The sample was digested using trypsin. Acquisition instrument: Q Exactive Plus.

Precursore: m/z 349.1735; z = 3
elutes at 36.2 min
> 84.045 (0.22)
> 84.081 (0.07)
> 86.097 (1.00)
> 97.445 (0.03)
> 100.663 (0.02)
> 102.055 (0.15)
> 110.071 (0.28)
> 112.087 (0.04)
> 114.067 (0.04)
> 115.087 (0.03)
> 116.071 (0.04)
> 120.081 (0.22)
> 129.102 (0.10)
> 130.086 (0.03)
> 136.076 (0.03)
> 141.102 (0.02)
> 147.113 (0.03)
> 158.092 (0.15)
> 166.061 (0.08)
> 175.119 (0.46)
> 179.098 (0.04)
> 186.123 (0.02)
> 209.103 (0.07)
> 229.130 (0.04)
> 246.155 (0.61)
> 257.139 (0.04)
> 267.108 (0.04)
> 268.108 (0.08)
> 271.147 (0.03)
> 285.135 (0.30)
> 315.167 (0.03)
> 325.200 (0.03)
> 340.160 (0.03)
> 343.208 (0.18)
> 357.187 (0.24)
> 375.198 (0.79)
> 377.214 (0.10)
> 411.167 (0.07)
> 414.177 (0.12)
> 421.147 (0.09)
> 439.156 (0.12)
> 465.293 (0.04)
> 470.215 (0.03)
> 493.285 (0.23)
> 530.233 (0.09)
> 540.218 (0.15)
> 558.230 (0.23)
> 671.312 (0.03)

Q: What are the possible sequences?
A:
* FHESGLEAR, 99%

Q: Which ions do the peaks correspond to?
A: y1 175.119; y2 246.155; y3 375.198; b2 285.135; b3 414.177; b5 558.230; b6 671.312; y1-17 158.092; y2-17 229.130; y3-18 357.187; y3-18(2+) 179.098; b5-18 540.218; a2 257.139; a5 530.233; int. HE 267.108; imm. E-18 84.045; imm. L/I 86.097; imm. E 102.055; imm. H 110.071; imm. R-17 112.087; imm. F 120.081

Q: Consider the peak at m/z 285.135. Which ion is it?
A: The ion b2 accounts for m/z 285.135: the first 2 residues (FH), charge 1+.

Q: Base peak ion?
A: The peak at m/z 86.097 belongs to imm. L/I, i.e. the immonium ion of leucine or isoleucine.

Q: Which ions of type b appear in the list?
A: b2, b3, b5 and b6.